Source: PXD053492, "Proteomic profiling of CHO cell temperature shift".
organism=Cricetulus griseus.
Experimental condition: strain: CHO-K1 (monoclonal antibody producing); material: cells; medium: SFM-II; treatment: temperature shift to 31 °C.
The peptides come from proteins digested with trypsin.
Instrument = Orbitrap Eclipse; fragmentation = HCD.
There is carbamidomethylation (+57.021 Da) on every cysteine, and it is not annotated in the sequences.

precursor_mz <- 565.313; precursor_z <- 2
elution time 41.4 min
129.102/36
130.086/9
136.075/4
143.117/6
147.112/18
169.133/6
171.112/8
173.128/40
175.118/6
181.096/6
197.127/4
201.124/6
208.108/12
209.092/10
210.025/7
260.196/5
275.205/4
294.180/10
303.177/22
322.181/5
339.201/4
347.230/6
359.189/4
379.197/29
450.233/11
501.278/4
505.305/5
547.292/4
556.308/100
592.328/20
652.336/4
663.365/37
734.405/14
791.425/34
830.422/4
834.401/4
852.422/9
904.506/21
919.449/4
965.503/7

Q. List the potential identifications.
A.
1. QPLGAASGTSLK, probability 0.99

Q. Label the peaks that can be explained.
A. 556.308 [prec-H2O++] | 173.128 [internal-SL-CO] | 663.365 [y7] | 129.102 [y1-H2O] | 791.425 [y9] | 379.197 [b4-NH3] | 904.506 [y10] | 592.328 [y6] | 147.112 [y1] | 734.405 [y8] | 208.108 [b2-H2O] | 450.233 [b5-NH3] | 209.092 [b2-NH3] | 852.422 [b10-H2O] | 130.086 [y1-NH3] | 171.112 [internal-LG] | 965.503 [b11-H2O] | 347.230 [y3] | 201.124 [internal-SL] | 143.117 [internal-LG-CO] | 260.196 [y2] | 359.189 [y8-NH3++] | 339.201 [b3]